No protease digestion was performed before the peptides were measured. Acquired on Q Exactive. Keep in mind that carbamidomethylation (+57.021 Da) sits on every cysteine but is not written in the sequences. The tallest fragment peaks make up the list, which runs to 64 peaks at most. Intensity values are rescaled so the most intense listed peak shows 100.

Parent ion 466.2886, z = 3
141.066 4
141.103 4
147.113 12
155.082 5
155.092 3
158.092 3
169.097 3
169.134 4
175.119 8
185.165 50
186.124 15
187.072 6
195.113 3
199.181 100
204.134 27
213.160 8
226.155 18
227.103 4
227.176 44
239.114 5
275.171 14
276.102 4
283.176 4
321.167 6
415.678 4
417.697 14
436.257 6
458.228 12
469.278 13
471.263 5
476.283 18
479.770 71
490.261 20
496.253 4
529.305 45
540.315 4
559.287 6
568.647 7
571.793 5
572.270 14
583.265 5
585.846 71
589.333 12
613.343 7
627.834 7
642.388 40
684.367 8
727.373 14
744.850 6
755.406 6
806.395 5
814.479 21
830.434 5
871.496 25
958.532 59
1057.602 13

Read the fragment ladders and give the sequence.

Charge 3+ and m/z 466.2886 put the neutral mass of the precursor at 1395.844 Da.

y series, read from the C-terminus, starting from water plus a proton (19.018):
y1 147.113: +128.095 = K
y2 204.134: +57.021 = G
y3 275.171: +71.037 = A
y5 490.261: +215.090 = possibly N + T, or Q + S (order not shown)
y6 589.333: +99.072 = V
y8 814.479: +225.146 = possibly K + P (order not shown)
y9 871.496: +57.017 = G
y10 958.532: +87.036 = S
y11 1057.602: +99.070 = V
The last y ion falls 339.25 short of MH+, which corresponds to a stretch of undetermined residues

These steps get as far as <gap 339.25>VSG<gap 225.146>V<gap 215.090>AGK, leaving the gaps open.

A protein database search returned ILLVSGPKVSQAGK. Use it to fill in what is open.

The gap of 339.25 is ILL, calculated 339.252.
The gap of 225.146 is PK, calculated 225.148.
The gap of 215.090 is SQ, calculated 215.091.
The peptide's calculated mass is 1395.845 Da.

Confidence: 0.99
Fragment annotation: 147.113 [y1], 155.082 [int. GP], 185.165 [int. LV-CO], 186.124 [y2-H2O], 199.181 [a2], 204.134 [y2], 213.160 [int. LV], 226.155 [int. PK], 227.176 [b2], 275.171 [y3], 283.176 [int. GPK], 436.257 [y9++], 479.770 [y10++], 490.261 [y5], 529.305 [y11++], 540.315 [int. PKVSQ], 585.846 [y12++], 589.333 [y6], 642.388 [y13++], 814.479 [y8], 871.496 [y9], 958.532 [y10], 1057.602 [y11]